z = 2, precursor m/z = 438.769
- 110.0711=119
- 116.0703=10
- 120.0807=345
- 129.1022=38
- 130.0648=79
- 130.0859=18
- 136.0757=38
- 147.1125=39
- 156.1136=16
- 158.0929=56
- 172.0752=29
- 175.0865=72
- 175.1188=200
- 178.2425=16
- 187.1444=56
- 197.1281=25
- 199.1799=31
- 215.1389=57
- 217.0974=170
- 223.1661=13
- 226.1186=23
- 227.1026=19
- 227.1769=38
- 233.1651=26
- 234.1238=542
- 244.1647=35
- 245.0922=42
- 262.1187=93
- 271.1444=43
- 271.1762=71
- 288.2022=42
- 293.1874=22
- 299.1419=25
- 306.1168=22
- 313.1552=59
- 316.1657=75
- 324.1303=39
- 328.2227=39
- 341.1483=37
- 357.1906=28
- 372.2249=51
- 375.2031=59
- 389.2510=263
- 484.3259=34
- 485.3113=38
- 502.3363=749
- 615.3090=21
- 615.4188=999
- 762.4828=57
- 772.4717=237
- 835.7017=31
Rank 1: NFLLTLR (prob. 99%)
Modified residues: none; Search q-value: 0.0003
Peaks accounted for: 120.0807 is imm. F; 158.0929 is y1-NH3; 175.1188 is y1; 187.1444 is int. LT-CO; 197.1281 is int. LT-H2O; 199.1799 is int. LL-CO; 215.1389 is int. LT; 227.1769 is int. LL; 234.1238 is a2; 245.0922 is b2-NH3; 262.1187 is b2; 271.1762 is y2-NH3; 288.2022 is y2; 328.2227 is int. LLT; 357.1906 is b3-H2O; 372.2249 is y3-NH3; 375.2031 is b3; 389.2510 is y3; 484.3259 is y4-H2O; 485.3113 is y4-NH3; 502.3363 is y4; 615.4188 is y5; 762.4828 is y6

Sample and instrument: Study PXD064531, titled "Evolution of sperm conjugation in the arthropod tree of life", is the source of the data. Sample conditions: organism: Cuerna striata; material: spermatostyles (pooled from several males); extract: SDS-PAGE gel slice, in-gel tryptic digest; fraction: gel slice 3. Cleaved with trypsin. Instrument used: Orbitrap Fusion Lumos.